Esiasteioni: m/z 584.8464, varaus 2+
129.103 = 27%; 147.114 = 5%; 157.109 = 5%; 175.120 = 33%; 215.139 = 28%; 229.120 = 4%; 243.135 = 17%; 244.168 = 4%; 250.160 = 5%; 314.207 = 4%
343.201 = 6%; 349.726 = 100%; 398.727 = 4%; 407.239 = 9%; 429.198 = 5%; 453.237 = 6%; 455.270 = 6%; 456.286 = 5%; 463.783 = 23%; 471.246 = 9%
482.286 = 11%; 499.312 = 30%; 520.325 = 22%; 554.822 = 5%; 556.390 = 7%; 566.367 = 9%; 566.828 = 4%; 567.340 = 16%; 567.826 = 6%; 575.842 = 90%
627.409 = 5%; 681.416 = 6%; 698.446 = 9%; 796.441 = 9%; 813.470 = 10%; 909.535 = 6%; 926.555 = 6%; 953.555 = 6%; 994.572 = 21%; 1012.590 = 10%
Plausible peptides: {"EIIDAKPARR": "99%"}
Mods: none
Formula: C50H89N17O15
Calculated monoisotopic mass: 1167.6724 Da
Share of listed intensity explained: 80%
From protein: Enolpyruvate transferase domain-containing protein (DVU_0843, Q72DT6)
Location: 380-389
Protein's organism: Nitratidesulfovibrio vulgaris
Neutral mass: 1167.678 Da
Order not fixed by the main ion series: P7-R9
Peak assignments:
129.103 = 27% <n/a>; 147.114 = 5% <n/a>; 157.109 = 5% <y1-H2O+>; 175.120 = 33% <y1+>; 215.139 = 28% <a2+>; 229.120 = 4% <int ID>; 243.135 = 17% <b2+>; 244.168 = 4% <n/a>; 250.160 = 5% <n/a>; 314.207 = 4% <y5++>
343.201 = 6% <n/a>; 349.726 = 100% <y6++>; 398.727 = 4% <y7-NH3++>; 407.239 = 9% <y7++>; 429.198 = 5% <n/a>; 453.237 = 6% <b4-H2O+>; 455.270 = 6% <y8-NH3++>; 456.286 = 5% <n/a>; 463.783 = 23% <y8++>; 471.246 = 9% <b4+>
482.286 = 11% <y4-NH3+>; 499.312 = 30% <y4+>; 520.325 = 22% <y9++>; 554.822 = 5% <n/a>; 556.390 = 7% <n/a>; 566.367 = 9% <n/a>; 566.828 = 4% <n/a>; 567.340 = 16% <n/a>; 567.826 = 6% <n/a>; 575.842 = 90% <p-H2O++>
627.409 = 5% <y5+>; 681.416 = 6% <y6-NH3+>; 698.446 = 9% <y6+>; 796.441 = 9% <y7-NH3+>; 813.470 = 10% <y7+>; 909.535 = 6% <y8-NH3+>; 926.555 = 6% <y8+>; 953.555 = 6% <n/a>; 994.572 = 21% <b9+>; 1012.590 = 10% <n/a>

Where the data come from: The study's record names Nitratidesulfovibrio vulgaris str. Hildenborough and Methanococcus maripaludis S2. The sample: material: whole cells; medium: CCMA medium, anaerobic, 37 °C; time: stationary phase. enzyme=trypsin. Which instrument and fragmentation? Orbitrap Exploris 480 and HCD.